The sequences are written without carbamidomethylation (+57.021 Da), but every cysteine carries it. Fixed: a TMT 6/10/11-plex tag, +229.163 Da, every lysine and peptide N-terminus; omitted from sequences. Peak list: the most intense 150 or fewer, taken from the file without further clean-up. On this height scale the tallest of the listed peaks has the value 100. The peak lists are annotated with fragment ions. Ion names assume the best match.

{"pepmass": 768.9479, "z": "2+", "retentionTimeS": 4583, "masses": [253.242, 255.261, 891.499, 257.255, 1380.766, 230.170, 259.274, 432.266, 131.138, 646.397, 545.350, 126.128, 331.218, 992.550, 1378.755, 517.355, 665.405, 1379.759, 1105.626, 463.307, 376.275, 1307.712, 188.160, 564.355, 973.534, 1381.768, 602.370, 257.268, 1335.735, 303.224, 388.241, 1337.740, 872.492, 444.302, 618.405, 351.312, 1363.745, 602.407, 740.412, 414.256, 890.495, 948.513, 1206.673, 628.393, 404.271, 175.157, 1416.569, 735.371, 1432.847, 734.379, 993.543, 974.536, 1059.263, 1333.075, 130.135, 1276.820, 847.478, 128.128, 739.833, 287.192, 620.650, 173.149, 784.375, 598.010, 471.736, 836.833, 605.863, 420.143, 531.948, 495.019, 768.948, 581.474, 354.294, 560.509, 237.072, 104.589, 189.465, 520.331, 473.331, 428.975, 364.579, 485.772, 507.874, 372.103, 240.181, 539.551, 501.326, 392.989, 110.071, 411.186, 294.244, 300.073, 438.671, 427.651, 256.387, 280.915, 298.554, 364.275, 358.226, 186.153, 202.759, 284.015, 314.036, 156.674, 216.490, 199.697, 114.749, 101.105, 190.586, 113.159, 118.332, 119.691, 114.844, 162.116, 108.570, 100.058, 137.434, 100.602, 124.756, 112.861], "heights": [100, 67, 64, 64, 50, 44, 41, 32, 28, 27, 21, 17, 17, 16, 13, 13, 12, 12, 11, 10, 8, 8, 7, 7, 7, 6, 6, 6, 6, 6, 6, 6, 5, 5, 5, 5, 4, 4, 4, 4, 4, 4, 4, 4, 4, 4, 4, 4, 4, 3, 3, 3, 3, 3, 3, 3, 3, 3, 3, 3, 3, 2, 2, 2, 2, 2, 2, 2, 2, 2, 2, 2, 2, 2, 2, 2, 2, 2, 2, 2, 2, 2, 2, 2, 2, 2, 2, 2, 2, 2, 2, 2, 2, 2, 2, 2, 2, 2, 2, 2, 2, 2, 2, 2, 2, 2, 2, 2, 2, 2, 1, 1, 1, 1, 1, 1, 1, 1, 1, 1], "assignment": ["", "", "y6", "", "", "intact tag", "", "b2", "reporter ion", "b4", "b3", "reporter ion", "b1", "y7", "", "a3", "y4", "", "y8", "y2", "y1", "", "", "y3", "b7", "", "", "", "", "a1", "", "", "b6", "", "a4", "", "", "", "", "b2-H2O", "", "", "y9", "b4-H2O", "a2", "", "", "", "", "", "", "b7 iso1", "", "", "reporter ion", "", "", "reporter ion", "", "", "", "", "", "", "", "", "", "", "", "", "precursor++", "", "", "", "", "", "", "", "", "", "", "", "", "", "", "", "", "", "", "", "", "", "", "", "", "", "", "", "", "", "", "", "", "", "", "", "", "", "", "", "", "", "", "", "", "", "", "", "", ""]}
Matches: {"TTITPETTSK": "very strong"}
PTMs: only the fixed ones; Chemical formula: C61[13C]8H119N13[15N]2O23; Bond coverage: 8 of 9; Protein: EF-hand domain-containing protein (MGAL_10B052765, A0A8B6EQ50); Residues: 24-33; Taxon: Mytilus galloprovincialis

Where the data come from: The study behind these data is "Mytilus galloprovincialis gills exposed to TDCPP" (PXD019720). The sample comes from Mytilus galloprovincialis. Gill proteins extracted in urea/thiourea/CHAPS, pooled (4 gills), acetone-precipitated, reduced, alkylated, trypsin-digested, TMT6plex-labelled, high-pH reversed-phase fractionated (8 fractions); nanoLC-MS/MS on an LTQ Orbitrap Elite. Sample details: run type: fraction series; material: gills; mixed conditions: control, solvent control (acetone) and TDCPP 10 µg/L at 7 and 28 days; extract: high pH reversed-phase peptide fraction; fraction: fraction 4. The digest was prepared with trypsin. The data come from LTQ Orbitrap Elite.